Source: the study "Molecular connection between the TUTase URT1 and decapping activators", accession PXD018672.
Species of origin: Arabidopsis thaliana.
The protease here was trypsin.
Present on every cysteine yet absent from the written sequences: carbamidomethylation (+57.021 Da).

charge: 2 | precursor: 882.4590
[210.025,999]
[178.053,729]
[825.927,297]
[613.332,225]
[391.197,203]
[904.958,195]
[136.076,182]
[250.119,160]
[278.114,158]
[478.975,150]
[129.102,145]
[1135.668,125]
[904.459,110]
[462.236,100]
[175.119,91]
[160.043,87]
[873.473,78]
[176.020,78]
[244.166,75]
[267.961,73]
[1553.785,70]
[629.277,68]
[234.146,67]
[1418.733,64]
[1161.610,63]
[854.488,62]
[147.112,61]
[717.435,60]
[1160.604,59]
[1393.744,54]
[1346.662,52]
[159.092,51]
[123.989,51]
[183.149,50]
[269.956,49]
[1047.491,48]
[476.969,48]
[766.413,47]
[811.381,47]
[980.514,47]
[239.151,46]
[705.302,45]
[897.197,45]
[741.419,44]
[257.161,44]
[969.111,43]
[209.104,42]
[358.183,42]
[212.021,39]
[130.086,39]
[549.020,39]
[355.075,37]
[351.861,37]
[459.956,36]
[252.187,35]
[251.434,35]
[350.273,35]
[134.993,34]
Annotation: 175.119 -> y(1) | 717.435 -> y(7) | 854.488 -> y(8) | 1135.668 -> y(11) | 1393.744 -> y(15) | 1553.785 -> y(16) | 825.927 -> y(17) 2+ | 629.277 -> b(7) | 1047.491 -> b(11) | 257.161 -> y(2)-NH3 | 183.149 -> a(2) | 873.473 -> precursor-H2O 2+
Leading candidate: LPCGGGSPLAHGLTTAVR, 90%
PTMs: only the fixed ones | Formula: C75H126N24O23S | Matched intensity: 17% | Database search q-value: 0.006